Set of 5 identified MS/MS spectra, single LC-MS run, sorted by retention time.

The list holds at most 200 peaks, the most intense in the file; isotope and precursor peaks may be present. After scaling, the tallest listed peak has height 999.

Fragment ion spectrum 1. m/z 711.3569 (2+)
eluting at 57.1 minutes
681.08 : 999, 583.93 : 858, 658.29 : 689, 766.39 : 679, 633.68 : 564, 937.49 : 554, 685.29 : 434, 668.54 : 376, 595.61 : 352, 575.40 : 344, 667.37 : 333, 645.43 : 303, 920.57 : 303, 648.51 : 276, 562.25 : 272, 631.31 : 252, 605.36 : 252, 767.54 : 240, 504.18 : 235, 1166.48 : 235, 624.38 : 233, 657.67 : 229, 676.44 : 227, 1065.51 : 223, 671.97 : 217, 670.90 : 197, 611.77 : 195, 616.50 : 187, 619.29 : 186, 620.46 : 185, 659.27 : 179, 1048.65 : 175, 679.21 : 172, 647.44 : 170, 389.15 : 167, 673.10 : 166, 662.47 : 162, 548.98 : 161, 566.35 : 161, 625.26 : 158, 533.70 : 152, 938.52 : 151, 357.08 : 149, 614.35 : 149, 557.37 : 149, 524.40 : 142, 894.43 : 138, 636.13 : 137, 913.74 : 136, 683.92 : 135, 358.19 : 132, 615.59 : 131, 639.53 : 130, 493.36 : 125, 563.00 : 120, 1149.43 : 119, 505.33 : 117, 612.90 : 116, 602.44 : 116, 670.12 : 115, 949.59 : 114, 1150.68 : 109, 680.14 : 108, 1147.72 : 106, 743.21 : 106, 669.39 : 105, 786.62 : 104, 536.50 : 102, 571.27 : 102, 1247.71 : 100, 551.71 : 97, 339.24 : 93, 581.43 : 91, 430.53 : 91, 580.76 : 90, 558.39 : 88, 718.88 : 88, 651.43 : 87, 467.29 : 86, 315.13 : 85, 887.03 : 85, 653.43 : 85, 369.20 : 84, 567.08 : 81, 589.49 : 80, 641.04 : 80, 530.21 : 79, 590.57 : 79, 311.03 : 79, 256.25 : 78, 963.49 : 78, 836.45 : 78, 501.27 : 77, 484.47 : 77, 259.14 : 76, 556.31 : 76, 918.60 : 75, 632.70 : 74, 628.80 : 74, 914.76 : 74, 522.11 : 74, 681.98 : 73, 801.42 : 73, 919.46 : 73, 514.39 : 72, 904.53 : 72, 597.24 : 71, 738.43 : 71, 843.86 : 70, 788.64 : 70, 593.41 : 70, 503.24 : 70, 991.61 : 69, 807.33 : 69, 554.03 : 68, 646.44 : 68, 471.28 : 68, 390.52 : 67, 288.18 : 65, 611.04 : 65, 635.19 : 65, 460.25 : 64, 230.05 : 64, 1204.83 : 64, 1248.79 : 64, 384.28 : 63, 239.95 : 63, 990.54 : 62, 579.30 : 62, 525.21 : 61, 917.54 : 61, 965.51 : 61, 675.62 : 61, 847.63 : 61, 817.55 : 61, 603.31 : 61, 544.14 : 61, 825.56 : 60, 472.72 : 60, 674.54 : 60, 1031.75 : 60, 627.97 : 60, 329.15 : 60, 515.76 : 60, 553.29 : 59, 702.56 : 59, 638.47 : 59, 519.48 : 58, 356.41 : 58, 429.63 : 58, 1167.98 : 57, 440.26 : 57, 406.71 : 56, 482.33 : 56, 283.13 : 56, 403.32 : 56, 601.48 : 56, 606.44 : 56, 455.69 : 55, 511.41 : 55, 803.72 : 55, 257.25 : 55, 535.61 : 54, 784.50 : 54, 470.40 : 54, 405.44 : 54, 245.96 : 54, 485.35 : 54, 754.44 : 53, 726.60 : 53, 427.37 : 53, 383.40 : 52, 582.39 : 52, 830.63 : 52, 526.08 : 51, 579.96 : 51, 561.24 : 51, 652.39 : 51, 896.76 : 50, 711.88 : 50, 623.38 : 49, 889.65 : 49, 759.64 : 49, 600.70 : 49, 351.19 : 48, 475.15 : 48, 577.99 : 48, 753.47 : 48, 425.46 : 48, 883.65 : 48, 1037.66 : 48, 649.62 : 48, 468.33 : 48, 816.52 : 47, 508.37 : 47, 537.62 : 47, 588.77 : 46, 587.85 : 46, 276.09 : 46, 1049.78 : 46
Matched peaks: y9++ 583.93; y6+ 766.39; y10++ 633.68; y7+ 937.49; y6+ iso1 767.54; y4+ 504.18; y9+ 1166.48; y8+ 1065.51; y5+ 619.29; y3+ 389.15; y7+ iso1 938.52; b4+ 357.08; b11+ or y10-H2O+ 1247.71; b4-H2O+ 339.24; b5-H2O+ 467.29; b3+ 256.25; y2+ 288.18
Plausible peptides:
1) GVVTQK(carb)M(ox)DDTIR (very likely)
Monoisotopic mass: 1420.6980 Da | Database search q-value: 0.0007 | Order not shown by the fragments: G1-V2, I11-R12

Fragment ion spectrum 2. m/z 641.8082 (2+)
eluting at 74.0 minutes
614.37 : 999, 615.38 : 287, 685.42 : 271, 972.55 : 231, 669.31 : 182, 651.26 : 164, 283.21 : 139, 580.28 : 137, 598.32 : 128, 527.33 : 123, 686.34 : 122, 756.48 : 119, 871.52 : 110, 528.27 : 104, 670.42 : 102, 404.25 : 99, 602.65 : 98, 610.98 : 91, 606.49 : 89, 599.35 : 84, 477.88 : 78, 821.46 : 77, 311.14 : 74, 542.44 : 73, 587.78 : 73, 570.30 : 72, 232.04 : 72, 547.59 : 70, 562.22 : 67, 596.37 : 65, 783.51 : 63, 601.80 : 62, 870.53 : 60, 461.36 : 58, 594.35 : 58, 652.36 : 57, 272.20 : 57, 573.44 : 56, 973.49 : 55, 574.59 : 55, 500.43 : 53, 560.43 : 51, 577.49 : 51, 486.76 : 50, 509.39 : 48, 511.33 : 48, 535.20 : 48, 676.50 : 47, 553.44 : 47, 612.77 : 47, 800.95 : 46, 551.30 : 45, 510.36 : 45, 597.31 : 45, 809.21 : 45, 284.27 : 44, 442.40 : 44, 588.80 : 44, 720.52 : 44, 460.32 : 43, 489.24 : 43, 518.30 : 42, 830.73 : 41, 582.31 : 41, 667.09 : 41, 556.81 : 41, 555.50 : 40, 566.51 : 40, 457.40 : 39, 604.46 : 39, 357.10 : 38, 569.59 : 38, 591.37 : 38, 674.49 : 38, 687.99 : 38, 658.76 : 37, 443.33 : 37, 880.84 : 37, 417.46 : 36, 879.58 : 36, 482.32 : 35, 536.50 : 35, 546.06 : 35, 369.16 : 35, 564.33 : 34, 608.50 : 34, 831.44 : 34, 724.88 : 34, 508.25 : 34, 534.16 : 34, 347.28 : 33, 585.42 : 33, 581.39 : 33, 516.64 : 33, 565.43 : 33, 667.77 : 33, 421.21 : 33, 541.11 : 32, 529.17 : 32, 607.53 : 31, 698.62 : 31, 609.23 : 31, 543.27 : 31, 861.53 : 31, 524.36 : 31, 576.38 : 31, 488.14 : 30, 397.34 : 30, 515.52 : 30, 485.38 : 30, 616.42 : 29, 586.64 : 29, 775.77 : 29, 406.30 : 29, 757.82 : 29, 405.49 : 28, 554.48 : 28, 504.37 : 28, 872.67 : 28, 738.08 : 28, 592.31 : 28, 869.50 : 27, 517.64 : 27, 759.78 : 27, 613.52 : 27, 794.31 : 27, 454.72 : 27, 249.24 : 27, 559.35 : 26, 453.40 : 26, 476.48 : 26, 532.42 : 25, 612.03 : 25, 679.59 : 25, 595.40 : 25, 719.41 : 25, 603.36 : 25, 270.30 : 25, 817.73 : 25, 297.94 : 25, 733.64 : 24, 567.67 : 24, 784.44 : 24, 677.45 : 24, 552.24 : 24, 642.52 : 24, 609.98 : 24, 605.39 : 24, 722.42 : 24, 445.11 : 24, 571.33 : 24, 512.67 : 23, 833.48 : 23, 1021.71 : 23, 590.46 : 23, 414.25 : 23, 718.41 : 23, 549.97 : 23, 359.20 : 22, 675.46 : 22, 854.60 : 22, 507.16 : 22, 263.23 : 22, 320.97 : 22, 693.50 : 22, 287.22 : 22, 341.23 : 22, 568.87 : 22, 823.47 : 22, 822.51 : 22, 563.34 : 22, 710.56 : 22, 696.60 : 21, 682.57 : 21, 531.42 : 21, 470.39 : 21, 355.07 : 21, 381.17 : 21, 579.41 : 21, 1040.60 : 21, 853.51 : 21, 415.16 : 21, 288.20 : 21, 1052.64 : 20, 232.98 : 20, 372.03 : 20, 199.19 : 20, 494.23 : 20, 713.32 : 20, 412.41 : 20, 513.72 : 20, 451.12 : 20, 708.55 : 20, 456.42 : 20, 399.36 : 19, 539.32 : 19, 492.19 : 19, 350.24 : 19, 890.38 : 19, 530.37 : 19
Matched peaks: y6+ 614.37; y6+ iso1 615.38; y7+ 685.42; y10+ 972.55; b6+ 669.31; b6-H2O+ 651.26; a2+ 283.21; b5-H2O+ 580.28; b5+ 598.32; b4+ 527.33; y7+ iso1 686.34; y8+ 756.48; y9+ 871.52; b6+ iso1 670.42; y4+ 404.25; b6-H2O+ iso1 652.36; y10+ iso1 973.49; b8+ 879.58; y3+ 347.28; b5-H2O+ iso1 581.39; y9+ iso1 872.67
Plausible peptides:
1) YFTDAAPIGN(deam)GR (near certain)
Monoisotopic mass: 1281.5990 Da | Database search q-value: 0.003 | Order not shown by the fragments: Y1-F2, P7-I8, N10-R12

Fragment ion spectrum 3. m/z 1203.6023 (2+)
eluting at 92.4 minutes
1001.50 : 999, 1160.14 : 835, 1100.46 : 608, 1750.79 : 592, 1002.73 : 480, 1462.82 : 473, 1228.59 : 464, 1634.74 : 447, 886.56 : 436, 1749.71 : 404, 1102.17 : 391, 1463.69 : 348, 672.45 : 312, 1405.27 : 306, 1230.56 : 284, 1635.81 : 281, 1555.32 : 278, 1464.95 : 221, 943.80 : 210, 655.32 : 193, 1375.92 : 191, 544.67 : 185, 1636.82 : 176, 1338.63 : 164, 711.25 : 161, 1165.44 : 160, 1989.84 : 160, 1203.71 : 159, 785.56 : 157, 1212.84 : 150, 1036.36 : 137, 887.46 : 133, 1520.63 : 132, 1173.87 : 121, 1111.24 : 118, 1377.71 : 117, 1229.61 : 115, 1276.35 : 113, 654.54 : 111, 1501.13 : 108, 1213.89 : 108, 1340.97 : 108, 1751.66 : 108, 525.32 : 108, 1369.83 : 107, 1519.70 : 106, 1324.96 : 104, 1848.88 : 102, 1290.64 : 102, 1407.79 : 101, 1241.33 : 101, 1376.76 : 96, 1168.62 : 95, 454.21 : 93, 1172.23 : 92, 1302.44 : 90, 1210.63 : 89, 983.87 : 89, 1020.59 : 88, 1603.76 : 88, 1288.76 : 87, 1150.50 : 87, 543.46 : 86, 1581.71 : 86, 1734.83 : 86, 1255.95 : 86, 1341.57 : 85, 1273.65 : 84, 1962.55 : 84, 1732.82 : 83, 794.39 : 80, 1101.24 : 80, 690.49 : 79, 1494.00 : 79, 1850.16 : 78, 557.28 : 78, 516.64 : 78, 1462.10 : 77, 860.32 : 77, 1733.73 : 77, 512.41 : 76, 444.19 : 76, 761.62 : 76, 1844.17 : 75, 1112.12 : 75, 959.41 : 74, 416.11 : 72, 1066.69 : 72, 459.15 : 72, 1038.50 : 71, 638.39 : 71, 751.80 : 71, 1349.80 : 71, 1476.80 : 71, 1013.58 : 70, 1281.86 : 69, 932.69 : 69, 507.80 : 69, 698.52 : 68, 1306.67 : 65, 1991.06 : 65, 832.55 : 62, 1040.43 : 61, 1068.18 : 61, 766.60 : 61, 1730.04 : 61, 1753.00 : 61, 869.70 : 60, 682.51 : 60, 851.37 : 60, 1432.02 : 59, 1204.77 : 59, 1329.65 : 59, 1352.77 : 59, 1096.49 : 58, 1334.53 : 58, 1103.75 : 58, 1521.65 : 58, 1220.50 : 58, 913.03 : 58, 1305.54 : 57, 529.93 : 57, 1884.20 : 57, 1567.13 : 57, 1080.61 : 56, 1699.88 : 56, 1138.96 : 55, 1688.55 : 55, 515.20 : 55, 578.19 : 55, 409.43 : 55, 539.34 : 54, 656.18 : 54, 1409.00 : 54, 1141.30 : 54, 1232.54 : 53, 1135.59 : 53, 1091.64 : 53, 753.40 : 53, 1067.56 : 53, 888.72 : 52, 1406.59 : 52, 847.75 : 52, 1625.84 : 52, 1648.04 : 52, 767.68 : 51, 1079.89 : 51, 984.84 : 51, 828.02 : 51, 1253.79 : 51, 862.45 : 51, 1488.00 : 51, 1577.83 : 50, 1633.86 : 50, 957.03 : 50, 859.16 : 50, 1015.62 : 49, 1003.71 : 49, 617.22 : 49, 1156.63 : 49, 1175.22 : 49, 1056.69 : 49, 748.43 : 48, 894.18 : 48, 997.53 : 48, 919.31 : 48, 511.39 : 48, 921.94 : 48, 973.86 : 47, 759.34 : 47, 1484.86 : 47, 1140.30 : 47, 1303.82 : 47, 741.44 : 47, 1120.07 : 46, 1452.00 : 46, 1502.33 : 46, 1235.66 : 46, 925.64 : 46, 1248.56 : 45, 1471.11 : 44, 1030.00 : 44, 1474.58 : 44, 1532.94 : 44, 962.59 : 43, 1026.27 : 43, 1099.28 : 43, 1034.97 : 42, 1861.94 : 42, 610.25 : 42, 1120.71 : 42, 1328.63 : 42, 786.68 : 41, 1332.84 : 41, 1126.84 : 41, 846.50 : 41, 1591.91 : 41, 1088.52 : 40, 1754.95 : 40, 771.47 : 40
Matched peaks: y8+ 1001.50; y9+ 1100.46; y12+ 1462.82; y10+ 1228.59; y14+ 1634.74; y7+ 886.56; y15+ 1749.71; y20-H2O++ 1102.17; y12+ iso1 1463.69; y5+ 672.45; y14+ iso1 1635.81; y5-NH3+ 655.32; y11+ 1375.92; b19+ 1989.84; y6+ 785.56; y7+ iso1 887.46; y20++ 1111.24; y10+ iso1 1229.61; y5-H2O+ 654.54; b15+ 1519.70; y16+ 1848.88; y11+ iso1 1376.76; y10-H2O+ 1210.63; b16-NH3+ 1603.76; b13-NH3+ 1288.76; y15-NH3+ 1732.82; b6+ 557.28; b5+ 444.19; b7-H2O+ 638.39; b13+ 1305.54; b6-H2O+ 539.34; y5-NH3+ iso1 656.18; b8-H2O+ 753.40; y13+ 1577.83; b18+ 1861.94; y6+ iso1 786.68; b8+ 771.47
Plausible peptides:
1) IASGDLVDGDSFQVDTIQQLQR picked at isotope +1 (near certain)
Monoisotopic mass: 2404.1870 Da | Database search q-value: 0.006 | Order not shown by the fragments: I1-A2, S3-D5, L20-R22

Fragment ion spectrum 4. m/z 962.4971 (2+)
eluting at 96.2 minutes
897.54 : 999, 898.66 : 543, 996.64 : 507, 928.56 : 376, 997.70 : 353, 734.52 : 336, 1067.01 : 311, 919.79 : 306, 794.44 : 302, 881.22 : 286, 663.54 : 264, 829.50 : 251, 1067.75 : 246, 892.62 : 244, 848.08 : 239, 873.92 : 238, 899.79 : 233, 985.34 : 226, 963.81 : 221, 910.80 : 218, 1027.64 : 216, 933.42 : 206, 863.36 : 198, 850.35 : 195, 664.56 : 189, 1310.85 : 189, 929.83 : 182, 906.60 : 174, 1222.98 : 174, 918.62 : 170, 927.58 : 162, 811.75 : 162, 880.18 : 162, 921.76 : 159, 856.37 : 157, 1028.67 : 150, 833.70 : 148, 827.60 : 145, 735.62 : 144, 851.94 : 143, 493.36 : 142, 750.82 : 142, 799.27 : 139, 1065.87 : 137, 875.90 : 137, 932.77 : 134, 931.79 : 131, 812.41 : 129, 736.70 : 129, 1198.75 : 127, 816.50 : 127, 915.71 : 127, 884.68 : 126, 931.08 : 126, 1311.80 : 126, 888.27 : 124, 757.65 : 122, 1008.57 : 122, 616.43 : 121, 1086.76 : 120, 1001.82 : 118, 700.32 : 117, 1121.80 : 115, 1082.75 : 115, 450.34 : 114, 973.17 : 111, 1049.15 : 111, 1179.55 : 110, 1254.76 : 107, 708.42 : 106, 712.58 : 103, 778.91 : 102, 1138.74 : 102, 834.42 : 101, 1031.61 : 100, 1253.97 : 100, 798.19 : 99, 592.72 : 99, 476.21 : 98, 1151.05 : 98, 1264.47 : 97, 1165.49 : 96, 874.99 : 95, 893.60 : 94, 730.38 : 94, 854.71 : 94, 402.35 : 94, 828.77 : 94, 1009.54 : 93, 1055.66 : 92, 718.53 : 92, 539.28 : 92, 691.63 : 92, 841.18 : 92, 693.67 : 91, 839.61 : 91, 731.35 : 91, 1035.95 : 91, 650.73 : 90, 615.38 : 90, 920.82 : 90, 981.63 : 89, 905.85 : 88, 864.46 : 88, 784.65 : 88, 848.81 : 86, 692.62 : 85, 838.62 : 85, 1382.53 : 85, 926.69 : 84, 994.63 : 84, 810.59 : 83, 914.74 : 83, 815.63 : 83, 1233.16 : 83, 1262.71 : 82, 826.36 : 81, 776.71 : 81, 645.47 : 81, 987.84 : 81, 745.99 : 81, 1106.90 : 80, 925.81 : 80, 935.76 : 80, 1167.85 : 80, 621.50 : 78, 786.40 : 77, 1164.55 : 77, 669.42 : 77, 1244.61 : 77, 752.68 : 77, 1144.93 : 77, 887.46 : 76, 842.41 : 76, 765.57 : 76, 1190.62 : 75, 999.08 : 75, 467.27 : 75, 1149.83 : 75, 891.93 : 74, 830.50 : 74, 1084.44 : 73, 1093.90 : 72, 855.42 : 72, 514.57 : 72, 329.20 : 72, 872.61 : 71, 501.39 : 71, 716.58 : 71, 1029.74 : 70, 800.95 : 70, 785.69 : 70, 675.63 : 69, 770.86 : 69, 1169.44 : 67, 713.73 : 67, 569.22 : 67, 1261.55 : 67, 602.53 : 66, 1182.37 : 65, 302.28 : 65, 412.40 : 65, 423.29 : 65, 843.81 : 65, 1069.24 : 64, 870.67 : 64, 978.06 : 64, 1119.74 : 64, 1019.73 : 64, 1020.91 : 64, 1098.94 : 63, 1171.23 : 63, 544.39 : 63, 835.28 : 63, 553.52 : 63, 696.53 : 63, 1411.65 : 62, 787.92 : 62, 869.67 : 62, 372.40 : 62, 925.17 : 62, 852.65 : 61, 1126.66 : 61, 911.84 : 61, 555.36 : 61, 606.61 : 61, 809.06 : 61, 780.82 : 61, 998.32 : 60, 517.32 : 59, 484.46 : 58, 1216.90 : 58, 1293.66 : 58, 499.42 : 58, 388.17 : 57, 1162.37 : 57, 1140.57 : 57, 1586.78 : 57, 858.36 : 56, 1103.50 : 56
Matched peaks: y7+ 897.54; y7+ iso1 898.66; y8+ 996.64; b9+ 928.56; y8+ iso1 997.70; y6+ 734.52; y5+ 663.54; y9+ 1067.75; b10+ 1027.64; y12+ 1310.85; b10+ iso1 1028.67; y6+ iso1 735.62; y3+ 493.36; y12+ iso1 1311.80; y10+ 1138.74; y5-H2O+ 645.47; b7+ 786.40; b11+ 1190.62; b4+ 501.39; y6-H2O+ 716.58; b3+ 372.40; y4+ 606.61
Plausible peptides:
1) IEEELGDAAVYAGLK(carb)FR (very likely)
Monoisotopic mass: 1922.9738 Da | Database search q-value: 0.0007 | Order not shown by the fragments: I1-E3, G6-D7, K15-R17

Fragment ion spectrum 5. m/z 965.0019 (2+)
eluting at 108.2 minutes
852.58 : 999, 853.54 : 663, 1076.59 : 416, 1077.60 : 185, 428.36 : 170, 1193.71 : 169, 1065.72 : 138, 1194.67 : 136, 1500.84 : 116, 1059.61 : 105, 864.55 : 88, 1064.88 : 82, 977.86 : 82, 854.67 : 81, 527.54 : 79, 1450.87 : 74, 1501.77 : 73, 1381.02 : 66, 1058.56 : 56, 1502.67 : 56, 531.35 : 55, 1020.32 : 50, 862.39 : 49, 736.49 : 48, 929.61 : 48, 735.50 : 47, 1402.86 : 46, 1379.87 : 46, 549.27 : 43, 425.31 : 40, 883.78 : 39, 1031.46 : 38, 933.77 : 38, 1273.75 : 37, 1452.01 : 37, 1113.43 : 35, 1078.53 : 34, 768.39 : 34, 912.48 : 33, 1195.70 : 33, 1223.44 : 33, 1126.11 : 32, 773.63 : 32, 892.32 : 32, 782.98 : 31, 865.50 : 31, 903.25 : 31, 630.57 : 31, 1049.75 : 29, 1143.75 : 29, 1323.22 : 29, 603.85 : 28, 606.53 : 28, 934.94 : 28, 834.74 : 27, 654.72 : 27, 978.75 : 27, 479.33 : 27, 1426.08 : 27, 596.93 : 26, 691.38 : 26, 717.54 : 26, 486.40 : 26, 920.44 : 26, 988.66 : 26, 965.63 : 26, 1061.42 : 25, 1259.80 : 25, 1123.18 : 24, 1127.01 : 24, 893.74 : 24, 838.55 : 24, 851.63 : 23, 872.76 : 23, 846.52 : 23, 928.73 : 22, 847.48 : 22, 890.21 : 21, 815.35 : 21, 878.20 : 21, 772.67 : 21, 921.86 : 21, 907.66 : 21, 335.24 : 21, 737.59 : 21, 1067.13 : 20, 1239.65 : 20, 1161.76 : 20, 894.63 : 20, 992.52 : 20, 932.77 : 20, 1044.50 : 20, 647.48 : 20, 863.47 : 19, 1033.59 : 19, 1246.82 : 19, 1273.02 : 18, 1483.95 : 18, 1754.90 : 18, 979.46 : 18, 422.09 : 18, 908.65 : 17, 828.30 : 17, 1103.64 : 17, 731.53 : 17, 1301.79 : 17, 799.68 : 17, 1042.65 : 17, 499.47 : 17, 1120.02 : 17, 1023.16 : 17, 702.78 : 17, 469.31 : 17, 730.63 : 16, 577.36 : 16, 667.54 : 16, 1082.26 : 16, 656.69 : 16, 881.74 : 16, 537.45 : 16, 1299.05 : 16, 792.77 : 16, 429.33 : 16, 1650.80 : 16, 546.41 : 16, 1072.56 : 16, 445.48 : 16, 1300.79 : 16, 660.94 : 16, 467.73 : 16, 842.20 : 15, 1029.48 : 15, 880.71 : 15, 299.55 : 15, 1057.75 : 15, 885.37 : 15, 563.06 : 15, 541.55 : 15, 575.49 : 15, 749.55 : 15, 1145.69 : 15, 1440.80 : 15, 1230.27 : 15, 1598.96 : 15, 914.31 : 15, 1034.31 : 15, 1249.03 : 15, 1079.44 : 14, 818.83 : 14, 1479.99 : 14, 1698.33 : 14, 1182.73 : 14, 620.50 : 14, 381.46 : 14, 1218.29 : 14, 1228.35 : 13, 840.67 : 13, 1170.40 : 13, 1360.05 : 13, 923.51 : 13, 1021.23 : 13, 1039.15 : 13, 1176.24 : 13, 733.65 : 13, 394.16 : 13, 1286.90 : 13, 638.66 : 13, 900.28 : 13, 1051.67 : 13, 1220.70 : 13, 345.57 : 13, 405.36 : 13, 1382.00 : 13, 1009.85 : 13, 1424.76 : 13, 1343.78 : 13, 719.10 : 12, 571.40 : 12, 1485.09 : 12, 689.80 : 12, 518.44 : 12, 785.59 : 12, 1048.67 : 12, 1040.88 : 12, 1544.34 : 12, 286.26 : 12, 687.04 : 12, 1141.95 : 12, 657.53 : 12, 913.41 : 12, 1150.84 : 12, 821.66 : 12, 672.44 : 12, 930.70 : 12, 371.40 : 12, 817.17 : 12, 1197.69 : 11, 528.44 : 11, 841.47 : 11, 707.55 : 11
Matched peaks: y8+ 852.58; y8+ iso1 853.54; b10+ 1076.59; b10+ iso1 1077.60; y4+ 428.36; y11+ 1193.71; y11+ iso1 1194.67; b14+ 1500.84; b10-NH3+ 1059.61; b8+ 864.55; y10+ 1064.88; y5+ 527.54; y13+ 1450.87; b14+ iso1 1501.77; b10-H2O+ 1058.56; b6-H2O+ 531.35; b7+ 735.50; y12+ 1379.87; b6+ 549.27; y13+ iso1 1452.01; b8+ iso1 865.50; b8-H2O+ 846.52; y4+ iso1 429.33; y5+ iso1 528.44
Plausible peptides:
1) DSGAFAWEIVPVEVPVGR picked at isotope +1 (near certain)
Monoisotopic mass: 1926.9840 Da | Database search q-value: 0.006 | Order not shown by the fragments: D1-F5, I9-V10, P11-E13, P15-R18

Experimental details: The study's record names Triticum aestivum and [Pennisetum] glaucum subsp. monodii. SDS/phenol protein extraction, SDS-PAGE pre-fractionation, in-gel trypsin digestion; 1 µg peptides on EASY-Spray C18 50 cm column, 90 min gradient, nESI-MS/MS on LTQ Orbitrap Elite, top-20 CID data-dependent acquisition; NSAF label-free quantification. Sample details: extract: total protein, SDS-PAGE pre-fractionated, in-gel tryptic digest. Protease for the digest: trypsin. Fragmentation: CID; instrument: LTQ Orbitrap Elite. Fragment tolerance: 0.5 m/z.